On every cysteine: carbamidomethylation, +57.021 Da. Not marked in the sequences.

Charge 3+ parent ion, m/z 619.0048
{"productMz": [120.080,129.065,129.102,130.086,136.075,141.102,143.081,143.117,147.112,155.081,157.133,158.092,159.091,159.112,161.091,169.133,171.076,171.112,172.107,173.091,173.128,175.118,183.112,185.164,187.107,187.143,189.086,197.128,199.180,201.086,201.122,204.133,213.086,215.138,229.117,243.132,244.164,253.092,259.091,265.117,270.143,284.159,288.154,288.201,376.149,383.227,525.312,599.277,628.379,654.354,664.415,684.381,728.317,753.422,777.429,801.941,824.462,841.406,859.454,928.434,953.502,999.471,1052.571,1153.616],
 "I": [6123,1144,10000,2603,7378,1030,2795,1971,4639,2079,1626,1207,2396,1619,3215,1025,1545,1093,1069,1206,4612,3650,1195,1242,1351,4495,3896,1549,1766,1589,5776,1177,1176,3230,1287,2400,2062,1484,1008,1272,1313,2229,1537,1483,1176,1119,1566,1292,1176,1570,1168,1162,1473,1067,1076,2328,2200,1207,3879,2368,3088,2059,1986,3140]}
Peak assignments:
mz,ion
129.102,y1-H2O
147.112,y1
189.086,b2
161.091,a2
1153.616,y10
953.502,y8
130.086,y1-NH3
284.159,b3-H2O
824.462,y7
1052.571,y9
654.354,y5
525.312,y4
171.076,b2-H2O
288.154,internal SVT
270.143,internal SVT-H2O
684.381,y12++
777.429,y14++
753.422,y6
Ranked matches:
#1 STISVTLTVEAVEHQIK [99%]
Modified residues: none
Theoretical neutral mass: 1854.0098 Da
Mass error: -9.3 ppm
Bond coverage: 11 of 16
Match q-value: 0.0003
Precursor neutral mass: 1853.993 Da
Order not shown by the fragments: S1-T2, S4-V5, T6-L7, H14-I16

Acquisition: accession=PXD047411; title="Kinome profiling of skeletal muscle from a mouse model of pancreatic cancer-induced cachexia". Species of origin: Mus musculus. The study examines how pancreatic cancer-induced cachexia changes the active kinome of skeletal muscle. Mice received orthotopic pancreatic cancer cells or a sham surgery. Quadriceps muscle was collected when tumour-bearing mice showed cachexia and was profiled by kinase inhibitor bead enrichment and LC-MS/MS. The digestion used trypsin. Instrument: Q Exactive HF, HCD.